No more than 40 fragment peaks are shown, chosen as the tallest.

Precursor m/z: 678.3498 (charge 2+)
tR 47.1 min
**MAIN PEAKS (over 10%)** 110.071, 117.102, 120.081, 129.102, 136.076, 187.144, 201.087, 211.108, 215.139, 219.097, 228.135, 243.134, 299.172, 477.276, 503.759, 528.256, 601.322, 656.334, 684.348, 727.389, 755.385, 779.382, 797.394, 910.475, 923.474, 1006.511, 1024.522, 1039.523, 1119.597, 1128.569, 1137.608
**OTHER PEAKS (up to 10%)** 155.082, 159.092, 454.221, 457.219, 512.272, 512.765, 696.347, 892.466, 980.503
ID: VQAFTHAPATLEA
Match confidence: 99%
Lower-ranked matches: -
Modified residues: none
Chemical formula: C61H94N16O19
Theoretical neutral mass: 1354.6881 Da
Matched intensity: 74%
Cleavages seen: 7 of 12
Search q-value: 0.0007
Organism: Homo sapiens
Observed mass: 1354.685 Da
Order not shown by the fragments: V1-Q2, F4-H6, P8-A9, E12-A13
Peaks accounted for: 219.097 y2+; 601.322 y6+; 1128.569 y11+; 228.135 b2+; 299.172 b3+; 684.348 b6+; 755.385 b7+; 923.474 b9+; 1024.522 b10+; 512.765 b10++; 1137.608 b11+; 201.087 y2-H2O+; 1039.523 y10-H2O+; 211.108 b2-NH3+; 1006.511 b10-H2O+; 503.759 b10-H2O++; 1119.597 b11-H2O+; 727.389 a7+; 187.144 int. TL-CO; 215.139 int. TL; 243.134 int. LE; 457.219 int. AFTH; 512.272 int. PATLE; 110.071 immonium H; 120.081 immonium F

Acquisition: Species listed for the study: Escherichia coli and Homo sapiens. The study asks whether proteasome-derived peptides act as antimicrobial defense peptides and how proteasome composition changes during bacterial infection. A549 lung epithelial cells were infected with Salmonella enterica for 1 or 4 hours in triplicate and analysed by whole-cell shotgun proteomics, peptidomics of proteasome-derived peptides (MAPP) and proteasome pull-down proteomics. Recorded for this sample: strain: A549; material: cells. No digest: the peptides were measured without adding a protease. Acquisition details: instrument Orbitrap Exploris 480, fragmentation HCD.